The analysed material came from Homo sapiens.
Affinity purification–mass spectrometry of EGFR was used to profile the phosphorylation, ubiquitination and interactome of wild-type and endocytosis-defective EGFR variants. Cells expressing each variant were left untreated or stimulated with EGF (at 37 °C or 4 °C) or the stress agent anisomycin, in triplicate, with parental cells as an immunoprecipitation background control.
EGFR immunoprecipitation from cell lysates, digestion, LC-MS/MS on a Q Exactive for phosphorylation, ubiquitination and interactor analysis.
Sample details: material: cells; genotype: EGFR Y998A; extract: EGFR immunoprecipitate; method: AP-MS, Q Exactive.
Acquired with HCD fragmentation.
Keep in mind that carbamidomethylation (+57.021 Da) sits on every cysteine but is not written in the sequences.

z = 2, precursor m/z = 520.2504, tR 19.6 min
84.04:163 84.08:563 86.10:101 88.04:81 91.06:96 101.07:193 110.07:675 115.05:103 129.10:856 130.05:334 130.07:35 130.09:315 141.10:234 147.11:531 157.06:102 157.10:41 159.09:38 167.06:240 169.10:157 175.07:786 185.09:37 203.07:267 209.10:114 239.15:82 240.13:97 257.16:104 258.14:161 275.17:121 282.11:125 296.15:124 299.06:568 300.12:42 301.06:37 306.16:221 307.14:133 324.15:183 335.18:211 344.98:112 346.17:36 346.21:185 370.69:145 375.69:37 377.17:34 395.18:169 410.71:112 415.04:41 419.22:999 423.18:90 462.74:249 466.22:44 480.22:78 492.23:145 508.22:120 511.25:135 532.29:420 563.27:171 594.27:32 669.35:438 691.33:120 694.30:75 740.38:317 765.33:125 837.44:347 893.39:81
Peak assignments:
147.11 y1+
275.17 y2+
346.21 y3+
532.29 y4+
669.35 y5+
335.18 y5++
740.38 y6+
370.69 y6++
837.44 y7+
419.22 y7++
462.74 y8++
203.07 b2+
300.12 b3+
508.22 b5+
694.30 b6+
765.33 b7+
893.39 b8+
129.10 y1-H2O+
130.09 y1-NH3+
257.16 y2-H2O+
258.14 y2-NH3+
410.71 y7-NH3++
282.11 b3-H2O+
88.04 a1+
175.07 a2+
480.22 a5+
511.25 precursor-H2O++
141.10 int(PA-CO)
157.10 int(SP-CO)
169.10 int(PA)
185.09 int(SP)
209.10 int(AH)
296.15 int(HW-CO)
306.16 int(PAH)
324.15 int(HW)
395.18 int(AHW)
466.22 int(AHWA)
492.23 int(PAHW)
563.27 int(PAHWA)
691.33 int(PAHWAQ)
84.04 immonium Q-NH3
84.08 immonium K-NH3
101.07 immonium Q
110.07 immonium H
159.09 immonium W
Best hit: DSPAHWAQK (very strong)
PTMs: none
Calculated mass: 1038.4883 Da
Matched intensity: 82%
Bonds covered: 8 of 8
Protein's organism: Homo sapiens
Order taken from the database: none